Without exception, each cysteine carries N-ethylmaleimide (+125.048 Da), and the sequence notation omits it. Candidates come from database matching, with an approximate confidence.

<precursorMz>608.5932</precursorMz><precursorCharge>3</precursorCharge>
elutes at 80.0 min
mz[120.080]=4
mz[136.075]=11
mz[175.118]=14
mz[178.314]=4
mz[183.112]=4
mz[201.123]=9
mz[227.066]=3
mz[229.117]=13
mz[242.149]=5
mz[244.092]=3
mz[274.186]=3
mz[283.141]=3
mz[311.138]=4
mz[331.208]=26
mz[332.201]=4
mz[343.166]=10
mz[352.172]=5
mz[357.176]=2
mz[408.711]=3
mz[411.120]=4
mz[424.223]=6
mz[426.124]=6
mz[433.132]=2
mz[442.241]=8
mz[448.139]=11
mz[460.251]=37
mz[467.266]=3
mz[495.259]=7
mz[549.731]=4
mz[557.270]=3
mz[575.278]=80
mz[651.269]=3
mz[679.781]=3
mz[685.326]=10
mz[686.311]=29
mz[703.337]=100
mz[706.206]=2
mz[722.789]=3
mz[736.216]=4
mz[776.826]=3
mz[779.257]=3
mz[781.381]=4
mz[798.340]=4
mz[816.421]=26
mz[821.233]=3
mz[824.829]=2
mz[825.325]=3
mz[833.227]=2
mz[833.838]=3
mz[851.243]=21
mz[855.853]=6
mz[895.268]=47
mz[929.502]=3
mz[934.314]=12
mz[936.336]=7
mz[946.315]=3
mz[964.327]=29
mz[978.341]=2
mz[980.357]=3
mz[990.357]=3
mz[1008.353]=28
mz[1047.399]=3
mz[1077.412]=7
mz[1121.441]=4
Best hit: IDYSTFDILQDEGVR and an iron(III) ion in place of three protons (+52.911 Da), position not fixed by the fragments
Est. probability: 0.90
Annotation: imm. F (120.080); imm. Y (136.075); y1 (175.118); a2 (201.123); b2 (229.117); internal LQ (242.149); internal QD (244.092); y2 (274.186); y3 (331.208); y6-H2O 2+ (343.166); y6 2+ (352.172); internal LQD (357.176); y7 2+ (408.711); y4-H2O (442.241); y4 (460.251); y5-H2O (557.270); y5 (575.278); y6-H2O (685.326); y6-NH3 (686.311); y6 (703.337); y13 2+ (798.340); y7 (816.421); y14 2+ (855.853); b7 (895.268); y8 (929.502); a8 (980.357); b8 (1008.353); b9 (1121.441)

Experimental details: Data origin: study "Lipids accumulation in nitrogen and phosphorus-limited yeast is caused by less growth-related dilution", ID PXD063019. The study's record names Yarrowia lipolytica and Rhodotorula toruloides. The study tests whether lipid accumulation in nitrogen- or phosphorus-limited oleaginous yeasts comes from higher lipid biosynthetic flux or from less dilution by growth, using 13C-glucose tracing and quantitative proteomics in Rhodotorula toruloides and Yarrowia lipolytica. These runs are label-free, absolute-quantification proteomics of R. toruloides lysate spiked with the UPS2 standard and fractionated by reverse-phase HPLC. Sample details: strain: IFO0880; material: cells; method: label-free data-dependent acquisition, Orbitrap Fusion Lumos. Enzyme used for proteolysis: trypsin. The peptide ions were fragmented by HCD.